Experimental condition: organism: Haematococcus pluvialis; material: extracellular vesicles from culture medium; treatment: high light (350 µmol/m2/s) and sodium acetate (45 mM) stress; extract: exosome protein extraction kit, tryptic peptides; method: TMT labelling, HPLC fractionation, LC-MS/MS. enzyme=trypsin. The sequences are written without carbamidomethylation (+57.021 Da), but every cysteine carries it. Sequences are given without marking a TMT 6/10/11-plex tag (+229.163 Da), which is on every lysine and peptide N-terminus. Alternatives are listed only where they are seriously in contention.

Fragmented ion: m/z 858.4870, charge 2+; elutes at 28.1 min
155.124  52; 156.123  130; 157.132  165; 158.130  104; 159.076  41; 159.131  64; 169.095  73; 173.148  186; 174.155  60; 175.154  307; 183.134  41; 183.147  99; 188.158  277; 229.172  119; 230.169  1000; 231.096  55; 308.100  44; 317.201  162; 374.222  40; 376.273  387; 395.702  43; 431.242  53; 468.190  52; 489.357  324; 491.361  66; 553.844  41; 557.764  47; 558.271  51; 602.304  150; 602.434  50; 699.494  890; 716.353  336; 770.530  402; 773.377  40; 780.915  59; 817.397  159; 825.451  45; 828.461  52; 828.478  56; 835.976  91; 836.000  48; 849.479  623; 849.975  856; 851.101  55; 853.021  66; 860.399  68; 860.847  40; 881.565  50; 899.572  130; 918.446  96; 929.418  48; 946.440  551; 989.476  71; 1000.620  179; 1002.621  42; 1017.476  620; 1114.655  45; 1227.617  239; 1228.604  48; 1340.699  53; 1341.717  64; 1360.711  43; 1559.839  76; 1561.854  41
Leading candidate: SGGGNNTEAPLLK - very strong, 99%
Modifications: only the fixed ones; Chemical formula: C68[13C]8H128N18[15N]2O24; Calculated monoisotopic mass: 1714.9619 Da; Precursor error: -1.5 ppm; Matched intensity: 72%; Bond coverage: 10 of 12; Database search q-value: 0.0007; Neutral mass: 1714.959 Da
Fragment annotation: 169.095 int AP; 230.169 intact tag; 231.096 int TE; 317.201 b1; 374.222 b2; 376.273 y1; 431.242 b3; 489.357 y2; 602.304 b5; 699.494 y4; 716.353 b6; 770.530 y5; 817.397 b7; 849.479 p-H2O^2; 849.975 p-NH3^2; 881.565 y6-H2O; 899.572 y6; 918.446 a8; 929.418 b8-NH3; 946.440 b8; 989.476 a9; 1000.620 y7; 1017.476 b9; 1114.655 y8; 1227.617 b11; 1340.699 b12